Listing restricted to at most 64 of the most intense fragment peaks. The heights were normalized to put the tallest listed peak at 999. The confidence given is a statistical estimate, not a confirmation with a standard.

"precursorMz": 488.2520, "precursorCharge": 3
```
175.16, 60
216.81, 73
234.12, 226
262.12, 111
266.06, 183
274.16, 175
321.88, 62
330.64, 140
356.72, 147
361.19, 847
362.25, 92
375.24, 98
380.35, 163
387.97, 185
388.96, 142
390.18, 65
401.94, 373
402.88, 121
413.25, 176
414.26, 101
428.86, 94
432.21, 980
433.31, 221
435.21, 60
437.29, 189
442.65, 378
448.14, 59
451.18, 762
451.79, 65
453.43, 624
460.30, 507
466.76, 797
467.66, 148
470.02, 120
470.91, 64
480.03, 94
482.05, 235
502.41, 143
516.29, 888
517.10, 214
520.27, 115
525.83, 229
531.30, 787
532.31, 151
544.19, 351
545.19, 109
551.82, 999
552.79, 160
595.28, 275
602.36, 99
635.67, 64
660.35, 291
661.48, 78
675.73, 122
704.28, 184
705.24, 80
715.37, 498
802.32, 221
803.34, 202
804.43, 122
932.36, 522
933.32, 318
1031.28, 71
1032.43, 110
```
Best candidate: IGELMC[+57.0215]VEVASVR
P(correct): 99%
Mods: carbamidomethylation on C6
Elemental formula: C61H107N17O20S2
Calculated mass: 1461.7320 Da
Precursor mass error: +1.5 ppm
Matched intensity: 63%
Bonds covered: 10 of 12
Matched peaks:
```
175.16, 60 y1
216.81, 73 y4²⁺
234.12, 226 ?
262.12, 111 ?
266.06, 183 ?
274.16, 175 y2
321.88, 62 y6-H2O²⁺
330.64, 140 y6²⁺
356.72, 147 ?
361.19, 847 y3
362.25, 92 y3 M+1
375.24, 98 ?
380.35, 163 y7²⁺
387.97, 185 ?
388.96, 142 ?
390.18, 65 ?
401.94, 373 b7²⁺
402.88, 121 ?
413.25, 176 b4
414.26, 101 ?
428.86, 94 ?
432.21, 980 y4
433.31, 221 y4 M+1
435.21, 60 ?
437.29, 189 ?
442.65, 378 ?
448.14, 59 ?
451.18, 762 ?
451.79, 65 ?
453.43, 624 ?
460.30, 507 y8²⁺
466.76, 797 b8²⁺
467.66, 148 ?
470.02, 120 ?
470.91, 64 ?
480.03, 94 ?
482.05, 235 ?
502.41, 143 ?
516.29, 888 b9²⁺
517.10, 214 ?
520.27, 115 ?
525.83, 229 y9²⁺
531.30, 787 y5
532.31, 151 y5 M+1
544.19, 351 b5
545.19, 109 b5 M+1
551.82, 999 b10²⁺
552.79, 160 ?
595.28, 275 b11²⁺
602.36, 99 ?
635.67, 64 b12-H2O²⁺
660.35, 291 y6
661.48, 78 y6 M+1
675.73, 122 y12²⁺
704.28, 184 b6
705.24, 80 b6 M+1
715.37, 498 ?
802.32, 221 ?
803.34, 202 ?
804.43, 122 ?
932.36, 522 b8
933.32, 318 b8 M+1
1031.28, 71 ?
1032.43, 110 y9-H2O
```

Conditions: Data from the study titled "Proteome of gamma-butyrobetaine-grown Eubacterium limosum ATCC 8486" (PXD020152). The sample was sourced from Eubacterium limosum. Recorded for this sample: strain: ATCC 8486; genome: CP019962.1; material: cells; treatment: gamma-butyrobetaine as growth substrate; dose: 50 mM; medium: defined anaerobic low salt medium. Proteins were cut into peptides with trypsin. Instrument = Orbitrap Fusion. Fragment tolerance: 0.5 m/z.